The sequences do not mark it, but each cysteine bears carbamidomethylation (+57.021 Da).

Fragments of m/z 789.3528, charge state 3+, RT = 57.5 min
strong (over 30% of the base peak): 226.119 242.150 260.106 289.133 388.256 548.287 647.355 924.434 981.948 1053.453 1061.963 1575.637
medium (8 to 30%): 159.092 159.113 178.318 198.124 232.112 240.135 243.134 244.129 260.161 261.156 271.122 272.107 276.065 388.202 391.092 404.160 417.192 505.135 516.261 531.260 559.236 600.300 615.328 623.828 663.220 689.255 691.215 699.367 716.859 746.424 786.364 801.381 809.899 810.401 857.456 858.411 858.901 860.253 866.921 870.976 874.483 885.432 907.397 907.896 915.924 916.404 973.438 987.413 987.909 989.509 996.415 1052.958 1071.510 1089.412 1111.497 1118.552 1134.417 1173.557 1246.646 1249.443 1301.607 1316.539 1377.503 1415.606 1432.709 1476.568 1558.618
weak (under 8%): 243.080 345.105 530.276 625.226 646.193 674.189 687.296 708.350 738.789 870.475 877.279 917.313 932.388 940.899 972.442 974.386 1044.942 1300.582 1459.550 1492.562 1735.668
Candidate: GSVCDDNWGEKEDQVVCKQL (prob. 99%)
Mods: only the fixed ones | Molecular formula: C97H152N28O37S2 | Calculated mass: 2365.0315 Da | Mass error: +2.2 ppm | Backbone bonds with an ion: 16 of 19 | Precursor neutral mass: 2365.037 Da | Order not shown by the fragments: G1-S2, G9-E10, Q19-L20
Labelled peaks: 1061.96 y17^2 | 289.13 int. CK | 548.29 y4 | 226.12 b3-H2O | 647.36 y5 | 981.95 y16^2 | 388.26 y3 | 1053.45 y17-NH3^2 | 260.11 int. VC | 242.15 y2-H2O | 924.43 y15^2 | 243.13 y2-NH3 | 716.86 y12^2 | 417.19 int. CKQ | 260.16 y2 | 746.42 y6 | 1432.71 y12 | 391.09 int. CDD | 505.14 int. CDDN | 973.44 y16-NH3^2 | 866.92 y14^2 | 516.26 int. VCKQ | 388.20 int. VCK | 276.07 int. CD | 874.48 y7 | 810.40 y13^2 13C | 1118.55 y9 | 531.26 y4-NH3 | 857.46 y7-NH3 | 809.90 y13^2 | 1111.50 y18^2 | 989.51 y8 | 244.13 b3 | 858.41 y14-NH3^2 | 1246.65 y10 | 915.92 y15-NH3^2 | 1052.96 y17-H2O^2 | 159.09 immonium W | 404.16 b4 | 232.11 int. VC-CO | 623.83 y10^2 | 801.38 y13-NH3^2 | 1044.94 b18-H2O^2 | 708.35 y12-NH3^2 | 530.28 y4-H2O | 1492.56 b13 | 345.11 int. DDN | 917.31 b8-NH3

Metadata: Organism: Homo sapiens. The sample: method: Orbitrap Fusion Lumos, chymotrypsin digest, EThcD. Proteins were proteolysed with chymotrypsin. Spectra were acquired by HCD fragmentation.